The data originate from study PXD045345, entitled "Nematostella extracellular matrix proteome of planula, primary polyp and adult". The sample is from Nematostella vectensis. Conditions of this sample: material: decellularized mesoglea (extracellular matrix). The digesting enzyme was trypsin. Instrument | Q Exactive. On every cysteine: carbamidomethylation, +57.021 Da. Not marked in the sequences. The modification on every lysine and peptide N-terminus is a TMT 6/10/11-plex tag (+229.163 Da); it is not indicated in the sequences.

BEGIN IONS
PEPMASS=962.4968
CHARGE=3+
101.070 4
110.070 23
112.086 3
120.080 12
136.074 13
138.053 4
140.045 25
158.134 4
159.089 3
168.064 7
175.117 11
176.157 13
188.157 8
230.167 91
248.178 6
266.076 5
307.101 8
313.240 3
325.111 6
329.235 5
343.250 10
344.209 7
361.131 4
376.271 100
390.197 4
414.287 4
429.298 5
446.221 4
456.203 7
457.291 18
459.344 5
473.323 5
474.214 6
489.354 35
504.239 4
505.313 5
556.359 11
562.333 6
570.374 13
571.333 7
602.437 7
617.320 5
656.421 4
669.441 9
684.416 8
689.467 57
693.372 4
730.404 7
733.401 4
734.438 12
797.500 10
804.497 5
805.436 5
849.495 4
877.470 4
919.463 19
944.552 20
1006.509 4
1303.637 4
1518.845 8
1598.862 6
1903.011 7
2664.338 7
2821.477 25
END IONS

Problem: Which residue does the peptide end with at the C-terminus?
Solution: That is lysine (K).

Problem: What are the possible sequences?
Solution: CGGILFEM[+15.9949]VDEIKPEMGEK
Posterior probability: 0.90
Other contenders: none in contention

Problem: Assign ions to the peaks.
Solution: [(120.08, "imm(F)"), (230.17, "cleaved tag"), (376.27, "y1"), (390.20, "b1"), (504.24, "b3"), (505.31, "y2"), (562.33, "y3"), (617.32, "b4"), (693.37, "y4"), (730.40, "b5"), (877.47, "b6"), (919.46, "y6"), (1006.51, "b7"), (1303.64, "b10-CH4SO"), (1518.85, "y9"), (1903.01, "b13-CH4SO")]

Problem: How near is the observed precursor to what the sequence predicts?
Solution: -10.6 ppm, based on a calculated m/z of 962.5070.